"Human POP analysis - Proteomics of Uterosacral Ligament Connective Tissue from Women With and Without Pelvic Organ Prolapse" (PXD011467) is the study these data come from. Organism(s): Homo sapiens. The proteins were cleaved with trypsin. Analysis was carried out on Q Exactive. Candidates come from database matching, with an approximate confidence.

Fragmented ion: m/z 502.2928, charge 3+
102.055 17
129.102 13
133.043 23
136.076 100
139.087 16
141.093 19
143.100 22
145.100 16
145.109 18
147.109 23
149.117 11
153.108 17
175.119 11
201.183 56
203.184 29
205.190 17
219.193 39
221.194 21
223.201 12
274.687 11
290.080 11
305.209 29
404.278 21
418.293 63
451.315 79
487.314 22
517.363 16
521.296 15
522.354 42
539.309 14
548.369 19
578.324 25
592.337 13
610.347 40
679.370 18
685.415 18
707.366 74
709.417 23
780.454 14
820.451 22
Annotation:
y1 +K(+304.21) 451.315
y2 +A 522.354
y3 +Y 685.415
b1 +(+304.21)-I 418.293
b2 +C(+57.02) 578.324
b3 +E 707.366
b4 +L 820.451
a3 679.370
int. C(+57.02)E 290.080
Imm-E 102.055
Imm-C(cam) 133.043
Imm-Y 136.076
cleaved tag 305.209
Top candidate: (+304.21)-IC(+57.02)ELYAK(+304.21)
Assignment confidence: 0.65
Alternatives: (+304.21)-LC(+57.02)ELYAK(+304.21) 0.30
The I/L forms fit the peaks equally well.
Measured neutral mass: 1503.857 Da